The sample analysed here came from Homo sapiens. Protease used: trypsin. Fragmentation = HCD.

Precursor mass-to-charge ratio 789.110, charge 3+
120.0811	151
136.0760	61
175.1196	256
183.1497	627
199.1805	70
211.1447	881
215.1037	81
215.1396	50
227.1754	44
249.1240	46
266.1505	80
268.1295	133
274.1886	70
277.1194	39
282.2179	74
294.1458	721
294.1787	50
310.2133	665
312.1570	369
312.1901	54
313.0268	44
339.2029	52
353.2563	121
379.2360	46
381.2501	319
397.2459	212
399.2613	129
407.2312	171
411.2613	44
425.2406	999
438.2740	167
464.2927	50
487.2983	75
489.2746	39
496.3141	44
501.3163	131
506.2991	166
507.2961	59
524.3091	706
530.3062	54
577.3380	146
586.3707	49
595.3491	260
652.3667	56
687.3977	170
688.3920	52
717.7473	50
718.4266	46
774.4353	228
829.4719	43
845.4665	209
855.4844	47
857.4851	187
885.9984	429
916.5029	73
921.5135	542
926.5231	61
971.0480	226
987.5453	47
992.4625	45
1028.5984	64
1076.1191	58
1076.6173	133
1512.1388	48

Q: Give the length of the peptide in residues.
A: 23 residues.

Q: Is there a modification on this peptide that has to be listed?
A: Affirmative: acetylation on the N-terminus.

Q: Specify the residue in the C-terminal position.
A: Arginine, written R.

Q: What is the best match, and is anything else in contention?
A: [Acetyl]-ATPLVAGPAALRFAAAASWQVVR - 0.99

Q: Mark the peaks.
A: 425.2406 b(4), 211.1447 internal PL, 294.1458 b(3)-H2O, 524.3091 b(5), 310.2133 internal PLV, 183.1497 internal PL-CO, 921.5135 y(18)²⁺, 885.9984 y(17)²⁺, 312.1570 b(3), 381.2501 internal PLVA, 595.3491 b(6), 175.1196 y(1), 774.4353 y(6), 971.0480 y(19)²⁺, 397.2459 a(4), 845.4665 y(7), 857.4851 y(16)²⁺, 407.2312 b(4)-H2O, 687.3977 y(5), 438.2740 internal PLVAG, 506.2991 b(5)-H2O, 120.0811 immonium F, 577.3380 b(6)-H2O, 1076.6173 y(21)²⁺ isotope, 501.3163 y(4), 215.1037 b(2), 916.5029 y(8), 274.1886 y(2), 1076.1191 y(21)²⁺, 652.3667 b(7), 717.7473 y(21)³⁺, 987.5453 y(9), 411.2613 internal TPLV, 496.3141 a(5)